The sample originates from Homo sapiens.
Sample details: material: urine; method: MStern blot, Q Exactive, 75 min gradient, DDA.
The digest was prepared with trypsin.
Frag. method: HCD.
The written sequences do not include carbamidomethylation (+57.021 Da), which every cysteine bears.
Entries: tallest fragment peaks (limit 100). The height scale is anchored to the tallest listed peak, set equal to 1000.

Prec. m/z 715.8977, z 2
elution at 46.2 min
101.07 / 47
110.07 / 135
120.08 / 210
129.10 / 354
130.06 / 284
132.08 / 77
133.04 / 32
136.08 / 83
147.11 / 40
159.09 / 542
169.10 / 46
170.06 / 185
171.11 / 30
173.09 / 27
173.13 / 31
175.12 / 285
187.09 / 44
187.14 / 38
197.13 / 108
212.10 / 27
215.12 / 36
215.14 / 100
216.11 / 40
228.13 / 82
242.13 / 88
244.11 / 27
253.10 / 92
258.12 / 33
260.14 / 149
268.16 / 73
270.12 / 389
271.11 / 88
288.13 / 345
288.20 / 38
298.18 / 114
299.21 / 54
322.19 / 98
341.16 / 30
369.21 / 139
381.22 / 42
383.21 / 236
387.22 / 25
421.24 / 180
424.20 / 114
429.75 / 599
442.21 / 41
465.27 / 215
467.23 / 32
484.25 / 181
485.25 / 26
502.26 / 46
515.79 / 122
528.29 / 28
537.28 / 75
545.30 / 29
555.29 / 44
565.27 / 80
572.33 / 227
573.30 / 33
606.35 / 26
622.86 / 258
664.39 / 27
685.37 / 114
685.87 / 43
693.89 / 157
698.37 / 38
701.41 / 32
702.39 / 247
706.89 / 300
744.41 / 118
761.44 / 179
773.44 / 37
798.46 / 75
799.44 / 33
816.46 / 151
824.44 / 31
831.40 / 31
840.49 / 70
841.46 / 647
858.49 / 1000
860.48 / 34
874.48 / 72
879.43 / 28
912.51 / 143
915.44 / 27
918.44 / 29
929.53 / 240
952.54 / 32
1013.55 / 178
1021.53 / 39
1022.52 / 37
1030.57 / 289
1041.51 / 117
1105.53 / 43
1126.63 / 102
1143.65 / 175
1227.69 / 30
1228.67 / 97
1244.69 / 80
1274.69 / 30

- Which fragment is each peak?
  {"y1 +R": 175.12, "y2 +L": 288.20, "y5 +GYR": 664.39, "y6 +P": 761.44, "y6²⁺": 381.22, "y7 +P": 858.49, "y7²⁺": 429.75, "y8 +A": 929.53, "y8²⁺": 465.27, "y9 +T": 1030.57, "y9²⁺": 515.79, "y10 +L": 1143.65, "y10²⁺": 572.33, "y11 +T": 1244.69, "y11²⁺": 622.86, "b2 +WT": 288.13, "b4 +LT": 502.26, "b5 +A": 573.30, "y6-NH3": 744.41, "y7-NH3": 841.46, "y7-NH3²⁺": 421.24, "y8-NH3": 912.51, "y9-NH3": 1013.55, "y10-NH3": 1126.63, "y11-NH3": 1227.69, "b2-H2O": 270.12, "b3-H2O": 383.21, "b4-H2O": 484.25, "b5-H2O": 555.29, "a2": 260.14, "a5": 545.30, "precursor-H2O²⁺": 706.89, "int AP": 169.10, "int TA": 173.09, "int TL-CO": 187.14, "int TL-H2O": 197.13, "int TL": 215.14, "int TLTA": 387.22, "Y immonium": 136.08, "W immonium": 159.09}

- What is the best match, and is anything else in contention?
  WTLTAPPGYRLR [0.99]

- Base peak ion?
  m/z 858.49, ion y7, the last 7 residues (PPGYRLR), charge 1+.